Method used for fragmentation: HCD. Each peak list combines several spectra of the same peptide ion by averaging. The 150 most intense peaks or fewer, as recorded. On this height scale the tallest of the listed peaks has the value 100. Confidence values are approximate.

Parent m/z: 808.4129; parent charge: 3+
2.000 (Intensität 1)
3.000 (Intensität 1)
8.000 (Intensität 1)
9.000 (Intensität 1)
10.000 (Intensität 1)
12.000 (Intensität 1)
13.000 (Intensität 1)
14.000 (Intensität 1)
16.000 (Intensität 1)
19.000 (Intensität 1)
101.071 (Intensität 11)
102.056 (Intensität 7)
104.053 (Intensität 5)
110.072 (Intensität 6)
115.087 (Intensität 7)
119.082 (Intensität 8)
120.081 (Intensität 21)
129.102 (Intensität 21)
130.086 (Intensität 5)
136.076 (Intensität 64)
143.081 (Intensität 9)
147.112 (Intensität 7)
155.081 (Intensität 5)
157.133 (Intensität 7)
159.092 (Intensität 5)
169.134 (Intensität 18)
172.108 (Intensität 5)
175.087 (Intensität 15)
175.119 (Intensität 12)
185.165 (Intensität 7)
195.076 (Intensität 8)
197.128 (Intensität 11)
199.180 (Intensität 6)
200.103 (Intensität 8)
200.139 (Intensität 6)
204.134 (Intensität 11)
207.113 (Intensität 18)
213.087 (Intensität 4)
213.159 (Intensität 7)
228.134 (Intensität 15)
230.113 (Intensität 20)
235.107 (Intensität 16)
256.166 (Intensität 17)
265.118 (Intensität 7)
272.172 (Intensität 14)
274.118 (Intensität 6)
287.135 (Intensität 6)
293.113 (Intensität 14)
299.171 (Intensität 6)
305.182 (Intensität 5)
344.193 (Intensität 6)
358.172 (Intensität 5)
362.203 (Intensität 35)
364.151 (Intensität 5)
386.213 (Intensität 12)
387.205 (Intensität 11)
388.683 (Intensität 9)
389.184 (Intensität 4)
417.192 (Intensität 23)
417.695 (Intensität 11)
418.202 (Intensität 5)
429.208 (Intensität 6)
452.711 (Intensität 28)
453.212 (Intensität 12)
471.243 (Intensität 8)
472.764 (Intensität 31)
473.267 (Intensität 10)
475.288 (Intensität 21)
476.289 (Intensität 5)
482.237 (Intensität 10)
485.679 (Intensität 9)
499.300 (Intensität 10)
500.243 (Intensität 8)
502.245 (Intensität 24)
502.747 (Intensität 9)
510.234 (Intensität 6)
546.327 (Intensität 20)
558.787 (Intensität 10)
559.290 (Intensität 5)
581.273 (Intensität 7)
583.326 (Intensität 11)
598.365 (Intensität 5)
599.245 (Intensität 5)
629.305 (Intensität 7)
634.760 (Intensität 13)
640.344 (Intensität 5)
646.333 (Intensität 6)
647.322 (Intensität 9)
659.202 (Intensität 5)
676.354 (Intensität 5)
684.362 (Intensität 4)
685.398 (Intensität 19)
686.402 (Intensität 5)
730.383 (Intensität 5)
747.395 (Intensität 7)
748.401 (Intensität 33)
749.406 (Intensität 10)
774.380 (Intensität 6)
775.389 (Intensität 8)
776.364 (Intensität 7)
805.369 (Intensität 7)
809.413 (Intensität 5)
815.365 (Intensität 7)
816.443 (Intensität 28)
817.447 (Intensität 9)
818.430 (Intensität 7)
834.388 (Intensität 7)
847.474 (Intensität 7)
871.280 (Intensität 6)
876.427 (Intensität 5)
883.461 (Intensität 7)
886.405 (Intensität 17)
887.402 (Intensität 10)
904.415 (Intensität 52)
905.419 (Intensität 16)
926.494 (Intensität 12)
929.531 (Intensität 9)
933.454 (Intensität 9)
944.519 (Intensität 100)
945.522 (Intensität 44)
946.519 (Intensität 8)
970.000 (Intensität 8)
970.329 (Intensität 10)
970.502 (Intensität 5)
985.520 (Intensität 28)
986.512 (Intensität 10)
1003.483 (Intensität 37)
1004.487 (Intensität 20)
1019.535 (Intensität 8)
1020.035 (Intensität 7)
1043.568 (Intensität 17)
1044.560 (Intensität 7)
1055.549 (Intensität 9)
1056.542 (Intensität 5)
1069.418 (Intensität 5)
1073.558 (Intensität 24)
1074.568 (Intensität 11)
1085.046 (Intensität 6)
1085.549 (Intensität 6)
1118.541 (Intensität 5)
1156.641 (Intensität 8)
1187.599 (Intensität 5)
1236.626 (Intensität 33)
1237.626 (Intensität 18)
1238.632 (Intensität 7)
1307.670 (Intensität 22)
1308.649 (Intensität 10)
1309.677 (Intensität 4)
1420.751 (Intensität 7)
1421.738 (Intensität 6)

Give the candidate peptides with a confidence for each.
- TQGAAAFEGAVIAYEPVW[+15.9949]AIGTGK, 99%

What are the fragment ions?
147.11 -> y1, 204.13 -> y2, 305.18 -> y3, 362.20 -> y4, 475.29 -> y5, 546.33 -> y6, 748.40 -> y7, 847.47 -> y8, 944.52 -> y9, 472.76 -> y9 2+, 1073.56 -> y10, 1236.63 -> y11, 1307.67 -> y12, 1420.75 -> y13, 230.11 -> b2, 287.14 -> b3, 358.17 -> b4, 429.21 -> b5, 500.24 -> b6, 647.32 -> b7, 776.36 -> b8, 904.42 -> b10, 1003.48 -> b11, 1187.60 -> b13, 129.10 -> y1-H2O, 130.09 -> y1-NH3, 344.19 -> y4-H2O, 730.38 -> y7-H2O, 1055.55 -> y10-H2O, 213.09 -> b2-NH3, 482.24 -> b6-H2O, 629.31 -> b7-H2O, 815.37 -> b9-H2O, 886.41 -> b10-H2O, 876.43 -> a10, 115.09 -> internal AA-CO, 143.08 -> internal AA, 169.13 -> internal PV-CO, 185.17 -> internal VI-CO, 197.13 -> internal PV, 200.10 -> internal GAA, 207.11 -> internal AY-CO, 213.16 -> internal VI, 228.13 -> internal GAV, 235.11 -> internal AY, 265.12 -> internal YE-CO, 274.12 -> internal W[+15.9949]A, 293.11 -> internal YE, 364.15 -> internal AYE, 387.21 -> internal W[+15.9949]AI, 583.33 -> internal PVW[+15.9949]AI, 640.34 -> internal PVW[+15.9949]AIG, 101.07 -> imm(Q), 102.06 -> imm(E), 120.08 -> imm(F), 136.08 -> imm(Y), 159.09 -> imm(W), 473.27 -> y9 2+ isotope, 476.29 -> y5 isotope, 749.41 -> y7 isotope, 887.40 -> b10-H2O isotope, 905.42 -> b10 isotope, 945.52 -> y9 isotope, 946.52 -> y9 2nd isotope, 1004.49 -> b11 isotope, 1056.54 -> y10-H2O isotope, 1074.57 -> y10 isotope, 1237.63 -> y11 isotope, 1238.63 -> y11 2nd isotope, 1421.74 -> y13 isotope

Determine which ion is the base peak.
m/z 944.519 is labelled y9, which refers to the last 9 residues (PVWAIGTGK), charge 1+.